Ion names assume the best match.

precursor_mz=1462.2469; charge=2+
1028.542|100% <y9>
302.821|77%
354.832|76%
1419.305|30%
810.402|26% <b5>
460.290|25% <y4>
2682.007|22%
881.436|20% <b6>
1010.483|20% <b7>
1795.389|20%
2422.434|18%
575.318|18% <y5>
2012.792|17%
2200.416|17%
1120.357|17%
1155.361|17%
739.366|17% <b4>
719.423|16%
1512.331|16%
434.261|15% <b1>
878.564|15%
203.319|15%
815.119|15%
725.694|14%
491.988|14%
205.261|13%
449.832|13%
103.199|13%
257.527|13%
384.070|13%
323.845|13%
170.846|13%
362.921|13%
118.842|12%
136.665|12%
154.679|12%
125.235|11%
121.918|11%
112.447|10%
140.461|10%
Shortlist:
1) [+304.2071]-ESSMAAEGPVVLYQEPQLDDATLR (probable)
Formula: C120[13C]7H204N30[15N]2O44S
Calculated monoisotopic mass: 2922.4605 Da
Mass error: +6.4 ppm
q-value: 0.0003
Species: Mus musculus
Order taken from the database: S2-M4, G8-E15, P16-D19, A21-R24

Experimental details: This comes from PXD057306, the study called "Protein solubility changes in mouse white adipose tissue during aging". Species sampled: Mus musculus. Proteolytic enzyme: trypsin. The fragmentation method was HCD, and the measurements were made on Q Exactive HF.